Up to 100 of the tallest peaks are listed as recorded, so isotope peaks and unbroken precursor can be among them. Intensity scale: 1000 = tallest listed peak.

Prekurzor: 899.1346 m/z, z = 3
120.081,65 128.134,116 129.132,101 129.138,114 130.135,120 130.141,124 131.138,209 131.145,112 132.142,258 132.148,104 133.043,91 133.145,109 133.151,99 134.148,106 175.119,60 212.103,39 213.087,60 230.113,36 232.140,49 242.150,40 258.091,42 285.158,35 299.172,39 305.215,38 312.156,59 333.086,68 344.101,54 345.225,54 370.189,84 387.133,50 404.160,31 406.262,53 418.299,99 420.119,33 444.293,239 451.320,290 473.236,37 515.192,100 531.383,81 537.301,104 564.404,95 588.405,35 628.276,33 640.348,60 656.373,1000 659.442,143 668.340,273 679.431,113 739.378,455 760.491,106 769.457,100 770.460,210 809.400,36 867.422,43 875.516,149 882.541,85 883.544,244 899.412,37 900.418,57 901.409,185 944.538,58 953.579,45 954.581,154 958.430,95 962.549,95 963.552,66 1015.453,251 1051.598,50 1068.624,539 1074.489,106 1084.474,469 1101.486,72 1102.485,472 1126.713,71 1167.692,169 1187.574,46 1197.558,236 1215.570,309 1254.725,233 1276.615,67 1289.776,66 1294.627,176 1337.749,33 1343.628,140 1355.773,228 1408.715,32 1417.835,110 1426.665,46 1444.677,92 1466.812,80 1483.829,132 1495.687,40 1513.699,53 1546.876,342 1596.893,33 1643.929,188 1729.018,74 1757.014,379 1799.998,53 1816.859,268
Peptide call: [TMTpro]-TMMAC[Carbamidomethyl]GGSIQTSVNALIPDVLGR
Probability: 99%
Molecular formula: C107[13C]7H196N30[15N]2O36S3
Error: -0.3 ppm
Intensity explained: 34%
Protein match: T-complex protein 1 subunit eta (Cct7, A0A8I6AR12)
Residues: 322-344
Species: Rattus norvegicus
Precursor neutral mass: 2694.382 Da
Peak identities: 128.134 [reporter]; 129.132 [reporter]; 129.138 [reporter]; 130.135 [reporter]; 130.141 [reporter]; 131.138 [reporter]; 131.145 [reporter]; 132.142 [reporter]; 132.148 [reporter]; 133.043 [immonium C(cam)]; 133.145 [reporter]; 133.151 [reporter]; 134.148 [reporter]; 175.119 [y1]; 232.140 [y2]; 285.158 [int. VNA]; 299.172 [int. NAL]; 305.215 [whole tag]; 312.156 [int. PDV]; 345.225 [y3]; 406.262 [b1]; 444.293 [y4]; 537.301 [b2]; 640.348 [a3]; 656.373 [y6]; 668.340 [b3]; 739.378 [b4]; 769.457 [y7]; 882.541 [y8]; 953.579 [y9]; 1337.749 [y13-17]

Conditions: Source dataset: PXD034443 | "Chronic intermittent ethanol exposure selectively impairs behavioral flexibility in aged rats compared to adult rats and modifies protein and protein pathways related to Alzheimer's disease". Sample species: Rattus norvegicus. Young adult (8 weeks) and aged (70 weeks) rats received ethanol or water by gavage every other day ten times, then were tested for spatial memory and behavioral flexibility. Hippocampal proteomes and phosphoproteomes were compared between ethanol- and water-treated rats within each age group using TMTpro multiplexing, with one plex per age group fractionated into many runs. The sample: material: hippocampus; time: aged (70 weeks old at start); tmt mix: ethanol gavage and water gavage rats; fraction: 12. The peptides result from digestion with trypsin. The instrument was Q Exactive HF.